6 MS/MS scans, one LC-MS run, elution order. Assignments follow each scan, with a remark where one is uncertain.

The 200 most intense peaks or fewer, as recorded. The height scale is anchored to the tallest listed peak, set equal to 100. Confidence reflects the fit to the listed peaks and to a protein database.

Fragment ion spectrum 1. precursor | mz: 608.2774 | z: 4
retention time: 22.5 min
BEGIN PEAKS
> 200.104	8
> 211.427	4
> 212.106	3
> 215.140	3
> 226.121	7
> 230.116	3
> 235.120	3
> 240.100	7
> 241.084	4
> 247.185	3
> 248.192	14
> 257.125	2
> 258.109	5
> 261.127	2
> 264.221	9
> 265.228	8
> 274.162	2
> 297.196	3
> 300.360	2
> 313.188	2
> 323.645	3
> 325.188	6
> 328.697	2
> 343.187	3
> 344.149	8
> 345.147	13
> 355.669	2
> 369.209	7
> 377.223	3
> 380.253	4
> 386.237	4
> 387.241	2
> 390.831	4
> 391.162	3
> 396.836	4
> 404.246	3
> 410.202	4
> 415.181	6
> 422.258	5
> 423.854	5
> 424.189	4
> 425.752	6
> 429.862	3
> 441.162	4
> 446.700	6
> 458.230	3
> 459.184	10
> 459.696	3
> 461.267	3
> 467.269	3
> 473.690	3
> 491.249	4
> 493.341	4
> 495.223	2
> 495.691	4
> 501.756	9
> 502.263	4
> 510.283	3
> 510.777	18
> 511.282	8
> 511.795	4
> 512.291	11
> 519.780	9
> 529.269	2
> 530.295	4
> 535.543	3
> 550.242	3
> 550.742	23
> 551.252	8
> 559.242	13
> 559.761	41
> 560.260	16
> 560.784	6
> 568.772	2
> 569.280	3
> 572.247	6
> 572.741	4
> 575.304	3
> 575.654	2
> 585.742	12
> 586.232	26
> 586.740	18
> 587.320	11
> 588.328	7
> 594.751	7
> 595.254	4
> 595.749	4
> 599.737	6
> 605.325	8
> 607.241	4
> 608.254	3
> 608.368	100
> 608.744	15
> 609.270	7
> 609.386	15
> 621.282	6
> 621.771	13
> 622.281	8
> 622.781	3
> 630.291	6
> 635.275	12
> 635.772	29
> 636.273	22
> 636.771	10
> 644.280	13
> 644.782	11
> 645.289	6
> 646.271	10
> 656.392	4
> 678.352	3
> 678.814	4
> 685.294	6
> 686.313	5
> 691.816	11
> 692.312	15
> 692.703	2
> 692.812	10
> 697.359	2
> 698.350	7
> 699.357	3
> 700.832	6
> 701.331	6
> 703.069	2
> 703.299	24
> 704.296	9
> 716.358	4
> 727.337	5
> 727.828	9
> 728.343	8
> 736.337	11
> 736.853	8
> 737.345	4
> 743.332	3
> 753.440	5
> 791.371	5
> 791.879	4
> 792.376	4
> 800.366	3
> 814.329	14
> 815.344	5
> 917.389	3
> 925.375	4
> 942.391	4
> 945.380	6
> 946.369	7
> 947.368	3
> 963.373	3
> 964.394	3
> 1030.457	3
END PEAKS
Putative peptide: QESC(cam)SPHHPQVLAQQGSGSS(ph)PK(+4) (prob. 85%); alternatively QESC(cam)SPHHPQVLAQQGSGS(ph)SPK(+4) (prob. 10%)
Formula: C96H149[2H]4N32O38PS
Precursor error: +3.0 ppm
Organism: Homo sapiens
Ions assigned for the leading candidate:
mz,ion
200.104,internal-AQ
226.121,internal-PQ
230.116,a2+
235.120,internal-PH
240.100,b2-H2O+
241.084,b2-NH3+
248.192,y2+
257.125,internal-QQ
258.109,b2+
313.188,internal-LAQ
323.645,y6++
325.188,internal-PQV
345.147,b3+
396.836,b10+++
404.246,y4-H3PO4+
415.181,y3+
429.862,b11+++
461.267,y5-H3PO4+
559.242,y5+
585.742,b10-H2O++
586.232,b10-NH3++
594.751,b10++
595.254,b10++ isotope
605.325,y7-H3PO4+
635.275,b11-H2O++
635.772,b11-NH3++
636.273,b11-NH3++ isotope
636.771,b11-NH3++ 2nd isotope
644.280,b11++
644.782,b11++ isotope
645.289,b11++ 2nd isotope
646.271,y6+
685.294,y7-H2O+
691.816,b12-H2O++
692.312,b12-NH3++
692.812,b12-NH3++ isotope
700.832,b12++
701.331,b12++ isotope
703.299,y7+
704.296,y7+ isotope
727.337,b13-H2O++
727.828,b13-NH3++
736.337,b13++
791.371,b14-H2O++
791.879,b14-H2O++ isotope
792.376,b14-H2O++ 2nd isotope
800.366,b14++
814.329,y8-NH3+
942.391,y9-NH3+
945.380,b8-H2O+
946.369,b8-NH3+
947.368,b8-NH3+ isotope
963.373,b8+
1030.457,y10+

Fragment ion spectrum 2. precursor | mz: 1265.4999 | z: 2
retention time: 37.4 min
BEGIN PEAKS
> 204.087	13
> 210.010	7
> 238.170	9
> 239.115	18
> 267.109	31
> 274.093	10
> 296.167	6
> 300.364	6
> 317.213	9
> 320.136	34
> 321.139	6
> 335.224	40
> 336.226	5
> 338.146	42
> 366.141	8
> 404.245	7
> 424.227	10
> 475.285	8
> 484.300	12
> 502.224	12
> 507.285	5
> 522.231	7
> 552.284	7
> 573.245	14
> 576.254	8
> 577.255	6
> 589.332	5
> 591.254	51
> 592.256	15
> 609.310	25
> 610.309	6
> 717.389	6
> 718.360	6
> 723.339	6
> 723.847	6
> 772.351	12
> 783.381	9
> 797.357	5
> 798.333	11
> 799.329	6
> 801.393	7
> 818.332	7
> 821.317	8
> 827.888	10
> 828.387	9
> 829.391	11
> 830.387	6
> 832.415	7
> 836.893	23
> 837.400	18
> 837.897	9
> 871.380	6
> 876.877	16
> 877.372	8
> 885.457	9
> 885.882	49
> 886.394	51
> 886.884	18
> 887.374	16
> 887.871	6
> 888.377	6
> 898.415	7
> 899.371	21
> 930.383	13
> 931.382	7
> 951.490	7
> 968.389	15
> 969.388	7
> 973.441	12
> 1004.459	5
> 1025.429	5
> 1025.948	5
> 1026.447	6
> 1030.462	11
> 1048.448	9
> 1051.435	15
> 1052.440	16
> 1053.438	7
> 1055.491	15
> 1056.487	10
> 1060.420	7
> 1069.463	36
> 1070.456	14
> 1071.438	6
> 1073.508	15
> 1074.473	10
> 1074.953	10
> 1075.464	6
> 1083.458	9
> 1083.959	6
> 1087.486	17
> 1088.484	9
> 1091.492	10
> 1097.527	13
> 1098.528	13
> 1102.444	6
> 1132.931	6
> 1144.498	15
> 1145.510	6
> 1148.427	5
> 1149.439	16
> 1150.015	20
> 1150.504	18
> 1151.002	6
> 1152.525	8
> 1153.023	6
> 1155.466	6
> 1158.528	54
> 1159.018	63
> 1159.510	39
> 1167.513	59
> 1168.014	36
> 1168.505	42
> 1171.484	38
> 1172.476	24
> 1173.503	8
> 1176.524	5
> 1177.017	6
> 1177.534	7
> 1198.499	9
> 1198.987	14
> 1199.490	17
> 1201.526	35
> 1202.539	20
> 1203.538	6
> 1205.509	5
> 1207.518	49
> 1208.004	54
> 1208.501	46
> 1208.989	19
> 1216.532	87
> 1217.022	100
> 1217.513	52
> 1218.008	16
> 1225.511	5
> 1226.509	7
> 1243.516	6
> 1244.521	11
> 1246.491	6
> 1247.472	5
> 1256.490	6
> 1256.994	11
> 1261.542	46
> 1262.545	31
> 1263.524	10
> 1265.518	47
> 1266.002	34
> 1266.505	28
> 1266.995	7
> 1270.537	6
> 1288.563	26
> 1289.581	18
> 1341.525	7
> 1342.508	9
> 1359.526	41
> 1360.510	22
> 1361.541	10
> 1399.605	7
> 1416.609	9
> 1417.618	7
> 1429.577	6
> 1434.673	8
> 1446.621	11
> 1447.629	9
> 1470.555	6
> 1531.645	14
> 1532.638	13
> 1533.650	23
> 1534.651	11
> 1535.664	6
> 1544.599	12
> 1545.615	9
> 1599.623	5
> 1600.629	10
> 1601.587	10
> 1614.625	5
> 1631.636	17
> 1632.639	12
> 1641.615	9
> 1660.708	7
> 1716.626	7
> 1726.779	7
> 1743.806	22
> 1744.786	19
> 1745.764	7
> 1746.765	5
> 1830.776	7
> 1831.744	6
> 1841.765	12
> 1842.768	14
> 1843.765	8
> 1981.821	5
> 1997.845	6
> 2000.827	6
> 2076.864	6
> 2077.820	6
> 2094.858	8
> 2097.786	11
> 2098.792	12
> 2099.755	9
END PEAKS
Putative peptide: HEAPSS(ph)PISGQPC(cam)GDDQNAS(ph)PSK(+4) (prob. 95%)
Formula: C95H146[2H]4N30O45P2S
Precursor error: +1.3 ppm
Organism: Homo sapiens
Ions assigned:
mz,ion
238.170,y2+
239.115,a2+
267.109,b2+
317.213,y3-H2O+
320.136,b3-H2O+
321.139,b3-H2O+ isotope
335.224,y3+
336.226,y3+ isotope
338.146,b3+
404.245,y4-H3PO4+
475.285,y5-H3PO4+
502.224,y4+
522.231,b5+
589.332,y6-H3PO4+
591.254,b6-H3PO4+
592.256,b6-H3PO4+ isotope
717.389,y7-H3PO4+
797.357,y7-H2O+
798.333,y7-NH3+
799.329,y7-NH3+ isotope
801.393,b8-H3PO4+
832.415,y8-H3PO4+
899.371,b8+
930.383,y8+
931.382,y8+ isotope
968.389,b9-H2O+
969.388,b9-H2O+ isotope
1004.459,y10-H3PO4+
1025.429,b10-H2O+
1073.508,b11-H3PO4+
1083.458,y21-H3PO4++
1083.959,y21-H3PO4++ isotope
1102.444,y10+
1171.484,b11+
1216.532,precursor-H3PO4++
1256.490,precursor-H2O++
1256.994,precursor-NH3++
1261.542,y12-H3PO4+
1262.545,y12-H3PO4+ isotope
1341.525,y12-H2O+
1342.508,y12-NH3+
1359.526,y12+
1446.621,y14-H3PO4+
1447.629,y14-H3PO4+ isotope
1470.555,y13-NH3+
1533.650,y15-H3PO4+
1534.651,y15-H3PO4+ isotope
1535.664,y15-H3PO4+ 2nd isotope
1544.599,y14+
1600.629,b15+
1614.625,y15-NH3+
1631.636,y15+
1632.639,y15+ isotope
1743.806,y17-H3PO4+
1841.765,y17+
1842.768,y17+ isotope
1843.765,y17+ 2nd isotope
1997.845,y19-H3PO4+
2077.820,y19-H2O+
2094.858,y20-H3PO4+
2097.786,b20-H3PO4+
2098.792,b20-H3PO4+ isotope

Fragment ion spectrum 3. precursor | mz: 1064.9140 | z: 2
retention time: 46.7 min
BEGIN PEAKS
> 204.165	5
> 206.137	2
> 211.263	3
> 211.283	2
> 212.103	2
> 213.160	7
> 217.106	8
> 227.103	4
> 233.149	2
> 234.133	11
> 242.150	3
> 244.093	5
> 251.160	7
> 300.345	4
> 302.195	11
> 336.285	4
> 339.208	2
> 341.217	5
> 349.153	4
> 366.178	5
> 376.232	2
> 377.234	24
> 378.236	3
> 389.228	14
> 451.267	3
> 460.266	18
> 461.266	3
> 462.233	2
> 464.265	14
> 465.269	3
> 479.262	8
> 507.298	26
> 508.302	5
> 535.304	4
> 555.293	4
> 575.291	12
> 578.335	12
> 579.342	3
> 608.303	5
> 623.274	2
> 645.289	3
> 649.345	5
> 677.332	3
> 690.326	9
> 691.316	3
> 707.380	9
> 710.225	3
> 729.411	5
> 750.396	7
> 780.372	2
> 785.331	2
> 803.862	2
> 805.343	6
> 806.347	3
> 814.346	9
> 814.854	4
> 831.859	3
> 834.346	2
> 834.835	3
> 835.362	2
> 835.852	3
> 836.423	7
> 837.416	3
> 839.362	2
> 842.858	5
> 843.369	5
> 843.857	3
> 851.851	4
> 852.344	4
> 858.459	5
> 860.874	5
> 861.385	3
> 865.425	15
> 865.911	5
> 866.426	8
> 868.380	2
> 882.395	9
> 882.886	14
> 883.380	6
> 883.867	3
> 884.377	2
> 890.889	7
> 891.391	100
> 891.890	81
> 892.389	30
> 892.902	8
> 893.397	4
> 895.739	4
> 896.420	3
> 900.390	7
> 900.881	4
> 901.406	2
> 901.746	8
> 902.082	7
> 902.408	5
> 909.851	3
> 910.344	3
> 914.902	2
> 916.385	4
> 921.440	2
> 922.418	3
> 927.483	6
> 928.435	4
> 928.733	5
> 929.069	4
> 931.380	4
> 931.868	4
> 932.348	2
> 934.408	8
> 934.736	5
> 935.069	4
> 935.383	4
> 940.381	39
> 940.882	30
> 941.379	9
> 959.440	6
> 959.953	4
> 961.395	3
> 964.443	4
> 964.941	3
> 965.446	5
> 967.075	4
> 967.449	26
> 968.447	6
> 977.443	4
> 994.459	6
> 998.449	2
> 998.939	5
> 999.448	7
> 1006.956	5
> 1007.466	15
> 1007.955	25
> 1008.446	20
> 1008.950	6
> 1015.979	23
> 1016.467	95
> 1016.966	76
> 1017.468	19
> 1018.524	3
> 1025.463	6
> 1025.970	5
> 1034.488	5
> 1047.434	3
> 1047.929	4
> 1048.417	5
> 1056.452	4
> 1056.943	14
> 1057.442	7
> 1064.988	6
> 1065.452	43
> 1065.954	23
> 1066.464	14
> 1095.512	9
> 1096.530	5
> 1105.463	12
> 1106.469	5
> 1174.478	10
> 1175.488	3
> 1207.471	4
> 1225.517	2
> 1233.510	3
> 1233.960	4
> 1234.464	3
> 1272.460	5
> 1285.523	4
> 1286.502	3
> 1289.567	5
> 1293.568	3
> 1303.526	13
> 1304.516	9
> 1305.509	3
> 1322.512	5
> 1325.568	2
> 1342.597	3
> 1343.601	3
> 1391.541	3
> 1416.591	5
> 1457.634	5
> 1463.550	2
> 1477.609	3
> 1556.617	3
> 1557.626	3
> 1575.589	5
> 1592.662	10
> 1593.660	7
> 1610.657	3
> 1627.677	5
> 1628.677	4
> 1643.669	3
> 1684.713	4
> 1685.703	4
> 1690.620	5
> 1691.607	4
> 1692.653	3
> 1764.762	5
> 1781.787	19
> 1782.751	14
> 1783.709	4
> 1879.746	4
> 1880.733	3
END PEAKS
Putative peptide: VLQDS(ph)DS(ph)ETEDTNASPEK(+4) (prob. 90%)
Formula: C78H123[2H]4N21O44P2
Precursor error: +2.9 ppm
Organism: Homo sapiens
Ions assigned:
mz,ion
213.160,b2+
341.217,b3+
377.234,y3+
378.236,y3+ isotope
464.265,y4+
465.269,y4+ isotope
535.304,y5+
649.345,y6+
750.396,y7+
865.425,y8+
866.426,y8+ isotope
909.851,y16-H3PO4++
977.443,y9-NH3+
994.459,y9+
1095.512,y10+
1293.568,y12-H3PO4+
1391.541,y12+
1575.589,y14-H3PO4+
1690.620,y15-H3PO4+

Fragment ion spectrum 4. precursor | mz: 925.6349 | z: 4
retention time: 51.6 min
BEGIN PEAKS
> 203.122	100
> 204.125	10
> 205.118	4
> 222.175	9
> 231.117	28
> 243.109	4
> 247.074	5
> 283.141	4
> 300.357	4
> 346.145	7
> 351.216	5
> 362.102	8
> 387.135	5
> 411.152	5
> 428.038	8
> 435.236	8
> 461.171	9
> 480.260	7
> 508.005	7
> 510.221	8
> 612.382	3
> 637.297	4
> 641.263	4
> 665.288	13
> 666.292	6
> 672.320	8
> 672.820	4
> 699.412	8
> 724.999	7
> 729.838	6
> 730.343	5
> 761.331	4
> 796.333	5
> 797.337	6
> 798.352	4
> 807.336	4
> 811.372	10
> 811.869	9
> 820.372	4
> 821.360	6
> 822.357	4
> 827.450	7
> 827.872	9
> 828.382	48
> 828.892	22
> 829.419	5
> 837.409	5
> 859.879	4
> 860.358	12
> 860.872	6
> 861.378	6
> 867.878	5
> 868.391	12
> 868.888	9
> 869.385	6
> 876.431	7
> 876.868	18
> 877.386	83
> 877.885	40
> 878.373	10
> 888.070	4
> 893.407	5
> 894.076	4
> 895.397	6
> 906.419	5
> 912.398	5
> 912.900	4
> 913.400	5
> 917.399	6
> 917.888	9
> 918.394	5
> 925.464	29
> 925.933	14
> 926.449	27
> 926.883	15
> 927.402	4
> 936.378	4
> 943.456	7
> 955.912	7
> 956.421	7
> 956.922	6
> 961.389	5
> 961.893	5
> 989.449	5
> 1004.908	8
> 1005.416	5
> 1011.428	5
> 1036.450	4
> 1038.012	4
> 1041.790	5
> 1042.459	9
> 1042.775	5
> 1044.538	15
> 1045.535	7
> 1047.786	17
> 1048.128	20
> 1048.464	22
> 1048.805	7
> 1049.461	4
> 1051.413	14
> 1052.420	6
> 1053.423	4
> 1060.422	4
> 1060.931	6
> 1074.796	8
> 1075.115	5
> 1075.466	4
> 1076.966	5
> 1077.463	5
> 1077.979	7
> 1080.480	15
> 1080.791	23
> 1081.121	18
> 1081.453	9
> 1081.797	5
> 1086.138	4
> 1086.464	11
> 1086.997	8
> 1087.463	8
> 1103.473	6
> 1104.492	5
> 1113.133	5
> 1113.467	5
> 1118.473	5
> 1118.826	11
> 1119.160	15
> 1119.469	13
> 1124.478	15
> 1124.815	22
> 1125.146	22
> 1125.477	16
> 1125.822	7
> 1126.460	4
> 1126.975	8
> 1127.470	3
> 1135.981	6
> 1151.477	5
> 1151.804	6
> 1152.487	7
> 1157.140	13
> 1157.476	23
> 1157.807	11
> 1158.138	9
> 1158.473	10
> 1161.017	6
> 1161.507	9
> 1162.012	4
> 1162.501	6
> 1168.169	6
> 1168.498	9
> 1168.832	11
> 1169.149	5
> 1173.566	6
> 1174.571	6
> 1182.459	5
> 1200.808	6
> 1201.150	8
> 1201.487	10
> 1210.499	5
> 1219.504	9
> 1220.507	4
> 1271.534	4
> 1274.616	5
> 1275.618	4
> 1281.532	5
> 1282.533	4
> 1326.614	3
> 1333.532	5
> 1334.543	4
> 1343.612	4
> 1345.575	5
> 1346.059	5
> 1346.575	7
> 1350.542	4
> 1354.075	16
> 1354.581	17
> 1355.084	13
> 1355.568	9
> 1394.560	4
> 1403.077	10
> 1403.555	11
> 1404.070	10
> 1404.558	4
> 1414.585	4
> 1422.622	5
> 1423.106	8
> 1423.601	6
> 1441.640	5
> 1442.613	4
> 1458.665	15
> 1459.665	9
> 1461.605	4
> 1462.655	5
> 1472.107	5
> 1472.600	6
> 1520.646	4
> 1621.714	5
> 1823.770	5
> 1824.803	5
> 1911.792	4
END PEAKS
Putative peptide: VMDDPTVHPC(cam)EPANQSSDYDS(ph)TETDESK(+4)EEAK(+4) (prob. 95%); alternatively VMDDPTVHPC(cam)EPANQSSDYDST(ph)ETDESK(+4)EEAK(+4) (prob. 5%)
Formula: C146H216[2H]8N39O67PS2
Precursor error: +2.8 ppm
Organism: Homo sapiens
Ions assigned for the leading candidate:
mz,ion
203.122,a2+
204.125,a2+ isotope
222.175,y2+
231.117,b2+
243.109,internal-NQ
247.074,internal-MD
283.141,internal-PAN
346.145,b3+
351.216,y3+
362.102,internal-MDD
387.135,internal-PC(cam)E
435.236,internal-PTVH
461.171,b4+
480.260,y4+
612.382,y5+
641.263,b11++
672.320,y12-H3PO4++
672.820,y12-H3PO4++ isotope
699.412,y6+
729.838,y13-H3PO4++
730.343,y13-H3PO4++ isotope
811.372,y14-H3PO4++
811.869,y14-H3PO4++ isotope
860.358,y14++
877.386,b8-H2O+
895.397,b8+
912.398,y16-H3PO4++
912.900,y16-H3PO4++ isotope
913.400,y16-H3PO4++ 2nd isotope
917.888,y15++
918.394,y15++ isotope
955.912,y17-H3PO4++
956.421,y17-H3PO4++ isotope
956.922,y17-H3PO4++ 2nd isotope
961.389,y16++
961.893,y16++ isotope
1004.908,y17++
1005.416,y17++ isotope
1044.538,y9+
1045.535,y9+ isotope
1060.422,y18-NH3++
1060.931,y18-NH3++ isotope
1076.966,y19-H3PO4++
1077.463,y19-H3PO4++ isotope
1152.487,b10+
1157.140,y30+++
1157.476,y30+++ isotope
1157.807,y30+++ 2nd isotope
1158.138,y30+++ 3rd isotope
1161.017,y21-H3PO4++
1173.566,y10+
1174.571,y10+ isotope
1200.808,y31+++
1201.150,y31+++ isotope
1201.487,y31+++ 2nd isotope
1274.616,y11+
1275.618,y11+ isotope
1281.532,b11+
1282.533,b11+ isotope
1354.075,y24-H3PO4++
1354.581,y24-H3PO4++ isotope
1355.084,y24-H3PO4++ 2nd isotope
1394.560,y24-NH3++
1403.077,y24++
1422.622,y25-H3PO4++
1441.640,y12+
1458.665,y13-H3PO4+
1459.665,y13-H3PO4+ isotope
1621.714,y14-H3PO4+
1823.770,y16-H3PO4+

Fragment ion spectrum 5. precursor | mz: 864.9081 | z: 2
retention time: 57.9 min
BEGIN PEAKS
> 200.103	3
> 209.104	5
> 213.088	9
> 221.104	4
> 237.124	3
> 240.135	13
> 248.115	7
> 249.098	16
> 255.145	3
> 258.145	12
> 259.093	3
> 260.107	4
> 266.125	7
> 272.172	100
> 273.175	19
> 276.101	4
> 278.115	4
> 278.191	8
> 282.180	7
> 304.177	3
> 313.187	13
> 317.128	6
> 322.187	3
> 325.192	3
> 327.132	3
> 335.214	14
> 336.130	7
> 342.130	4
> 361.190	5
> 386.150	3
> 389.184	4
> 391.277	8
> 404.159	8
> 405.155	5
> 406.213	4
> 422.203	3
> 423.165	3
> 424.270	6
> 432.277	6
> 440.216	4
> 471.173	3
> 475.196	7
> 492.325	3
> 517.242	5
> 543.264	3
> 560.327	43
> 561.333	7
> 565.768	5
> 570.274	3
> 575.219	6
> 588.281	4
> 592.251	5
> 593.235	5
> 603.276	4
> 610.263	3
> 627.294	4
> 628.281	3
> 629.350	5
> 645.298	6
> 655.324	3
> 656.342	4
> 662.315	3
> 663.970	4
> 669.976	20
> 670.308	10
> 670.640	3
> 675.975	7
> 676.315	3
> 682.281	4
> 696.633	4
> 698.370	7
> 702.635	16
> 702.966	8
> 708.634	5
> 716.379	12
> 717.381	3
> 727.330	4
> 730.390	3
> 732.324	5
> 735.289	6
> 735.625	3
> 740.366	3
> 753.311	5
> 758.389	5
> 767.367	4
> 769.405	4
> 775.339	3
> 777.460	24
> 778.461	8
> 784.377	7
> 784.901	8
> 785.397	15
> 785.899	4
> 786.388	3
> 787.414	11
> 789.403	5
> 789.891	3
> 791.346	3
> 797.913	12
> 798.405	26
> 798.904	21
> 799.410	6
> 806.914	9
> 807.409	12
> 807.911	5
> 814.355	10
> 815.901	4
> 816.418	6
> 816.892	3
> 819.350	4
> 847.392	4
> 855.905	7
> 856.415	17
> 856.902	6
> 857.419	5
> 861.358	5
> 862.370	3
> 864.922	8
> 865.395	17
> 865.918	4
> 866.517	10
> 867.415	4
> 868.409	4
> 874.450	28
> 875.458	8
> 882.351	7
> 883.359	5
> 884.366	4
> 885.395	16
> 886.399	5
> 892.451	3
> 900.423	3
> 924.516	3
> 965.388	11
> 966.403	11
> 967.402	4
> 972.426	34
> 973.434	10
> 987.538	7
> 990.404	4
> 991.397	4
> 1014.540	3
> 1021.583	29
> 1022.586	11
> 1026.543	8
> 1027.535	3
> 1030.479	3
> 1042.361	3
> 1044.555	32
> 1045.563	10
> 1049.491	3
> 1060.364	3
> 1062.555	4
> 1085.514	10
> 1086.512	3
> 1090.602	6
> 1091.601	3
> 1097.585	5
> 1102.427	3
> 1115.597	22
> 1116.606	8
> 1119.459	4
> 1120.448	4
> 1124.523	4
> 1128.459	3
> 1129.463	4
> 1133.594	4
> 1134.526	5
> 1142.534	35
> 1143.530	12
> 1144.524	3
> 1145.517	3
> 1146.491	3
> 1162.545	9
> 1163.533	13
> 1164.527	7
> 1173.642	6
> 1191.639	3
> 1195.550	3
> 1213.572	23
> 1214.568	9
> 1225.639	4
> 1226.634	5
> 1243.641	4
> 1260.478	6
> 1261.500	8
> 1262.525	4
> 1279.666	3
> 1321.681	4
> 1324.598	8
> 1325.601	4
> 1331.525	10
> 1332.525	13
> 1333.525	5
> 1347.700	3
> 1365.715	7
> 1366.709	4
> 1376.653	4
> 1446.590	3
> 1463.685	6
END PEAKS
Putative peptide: QHSSTS(ph)PFPTSTPLR(+6) (prob. 55%); alternatively QHSST(ph)SPFPTSTPLR(+6) (prob. 5%); alternatively QHSS(ph)TSPFPTSTPLR(+6) (prob. 5%)
Ions assigned for the leading candidate:
mz,ion
248.115,b2-H2O+
249.098,b2-NH3+
266.125,b2+
336.130,b3-NH3+
391.277,y3+
423.165,b4-NH3+
492.325,y4+
610.263,b6-H3PO4+
777.460,y7+
778.461,y7+ isotope
855.905,precursor-H2O++
924.516,y8+
1021.583,y9+
1022.586,y9+ isotope
1090.602,y10-H3PO4+
1091.601,y10-H3PO4+ isotope
1191.639,y11-H3PO4+
1365.715,y13-H3PO4+
1366.709,y13-H3PO4+ isotope
1376.653,y12+
1463.685,y13+

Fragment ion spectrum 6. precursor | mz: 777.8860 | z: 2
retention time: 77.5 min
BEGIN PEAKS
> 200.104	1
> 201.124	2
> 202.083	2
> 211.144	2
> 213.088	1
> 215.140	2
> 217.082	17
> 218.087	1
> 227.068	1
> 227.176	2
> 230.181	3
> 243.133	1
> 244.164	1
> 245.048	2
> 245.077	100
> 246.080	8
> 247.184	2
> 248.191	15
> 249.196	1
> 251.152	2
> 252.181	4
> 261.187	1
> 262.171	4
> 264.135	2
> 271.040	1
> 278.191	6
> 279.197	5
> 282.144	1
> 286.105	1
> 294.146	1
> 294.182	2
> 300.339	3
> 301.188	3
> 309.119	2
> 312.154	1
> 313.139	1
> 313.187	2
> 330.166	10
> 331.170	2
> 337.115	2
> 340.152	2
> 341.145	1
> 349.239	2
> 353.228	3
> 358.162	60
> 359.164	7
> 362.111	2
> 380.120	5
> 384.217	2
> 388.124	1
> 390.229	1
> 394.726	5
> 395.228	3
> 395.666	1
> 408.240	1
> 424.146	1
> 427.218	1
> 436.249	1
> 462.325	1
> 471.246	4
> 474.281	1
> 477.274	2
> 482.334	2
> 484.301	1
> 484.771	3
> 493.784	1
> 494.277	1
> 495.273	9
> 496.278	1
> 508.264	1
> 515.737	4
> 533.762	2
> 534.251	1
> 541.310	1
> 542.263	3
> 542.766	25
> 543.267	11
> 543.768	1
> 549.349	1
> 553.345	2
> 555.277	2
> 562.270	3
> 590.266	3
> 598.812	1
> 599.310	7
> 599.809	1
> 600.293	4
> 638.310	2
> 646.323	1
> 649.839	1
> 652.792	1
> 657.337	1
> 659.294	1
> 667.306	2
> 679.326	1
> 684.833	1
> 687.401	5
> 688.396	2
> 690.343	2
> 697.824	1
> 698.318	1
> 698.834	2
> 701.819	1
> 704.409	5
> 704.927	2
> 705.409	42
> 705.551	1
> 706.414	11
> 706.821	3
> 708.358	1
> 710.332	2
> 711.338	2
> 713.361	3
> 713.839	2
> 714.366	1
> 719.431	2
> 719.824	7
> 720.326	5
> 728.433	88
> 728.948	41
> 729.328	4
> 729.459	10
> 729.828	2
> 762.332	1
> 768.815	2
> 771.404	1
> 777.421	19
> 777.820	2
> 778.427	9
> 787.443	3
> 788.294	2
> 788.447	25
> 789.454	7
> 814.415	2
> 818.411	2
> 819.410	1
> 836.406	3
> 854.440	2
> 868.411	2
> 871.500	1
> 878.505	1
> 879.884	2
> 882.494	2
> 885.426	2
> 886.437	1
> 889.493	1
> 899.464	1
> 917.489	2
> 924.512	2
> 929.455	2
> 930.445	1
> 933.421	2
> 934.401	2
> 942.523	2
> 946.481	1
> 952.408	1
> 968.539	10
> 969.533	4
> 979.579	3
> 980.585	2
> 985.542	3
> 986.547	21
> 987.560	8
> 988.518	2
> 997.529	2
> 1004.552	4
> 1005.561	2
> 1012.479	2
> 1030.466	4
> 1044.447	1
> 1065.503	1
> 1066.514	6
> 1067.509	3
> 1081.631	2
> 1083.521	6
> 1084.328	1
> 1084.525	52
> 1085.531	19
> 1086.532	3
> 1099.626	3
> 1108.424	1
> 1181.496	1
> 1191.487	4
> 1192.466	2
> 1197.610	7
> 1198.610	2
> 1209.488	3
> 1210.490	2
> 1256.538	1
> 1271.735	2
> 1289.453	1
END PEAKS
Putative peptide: DEILPTT(ph)PISEQK(+4) (prob. 65%)
Ions assigned:
mz,ion
201.124,internal-IS
211.144,internal-LP
215.140,internal-EI-CO
217.082,a2+
218.087,a2+ isotope
227.068,b2-H2O+
227.176,internal-IL
243.133,internal-EI
245.077,b2+
246.080,b2+ isotope
261.187,y2-H2O+
262.171,y2-NH3+
330.166,a3+
331.170,a3+ isotope
340.152,b3-H2O+
358.162,b3+
359.164,b3+ isotope
362.111,internal-PTT(ph)-H2O
380.120,internal-PTT(ph)
390.229,y3-H2O+
394.726,y7-H3PO4++
395.228,y7-H3PO4++ isotope
408.240,y3+
427.218,internal-PISE
471.246,b4+
495.273,y4+
496.278,y4+ isotope
533.762,y9-H2O++
534.251,y9-NH3++
542.766,y9++
543.267,y9++ isotope
543.768,y9++ 2nd isotope
555.277,internal-PISEQ
599.310,y10++
599.809,y10++ isotope
687.401,y6-H2O+
705.409,y6+
706.414,y6+ isotope
788.447,y7-H3PO4+
789.454,y7-H3PO4+ isotope
868.411,y7-H2O+
889.493,y8-H3PO4+
986.547,y9-H3PO4+
1066.514,y9-H2O+
1067.509,y9-H2O+ isotope
1084.525,y9+
1085.531,y9+ isotope
1086.532,y9+ 2nd isotope
1099.626,y10-H3PO4+
1197.610,y10+
1198.610,y10+ isotope

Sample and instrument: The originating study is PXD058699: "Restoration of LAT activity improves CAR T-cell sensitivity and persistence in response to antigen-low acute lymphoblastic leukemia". The sample is from Homo sapiens. The peptides result from digestion with trypsin. Instrument: Q Exactive HF-X (fragmentation by HCD).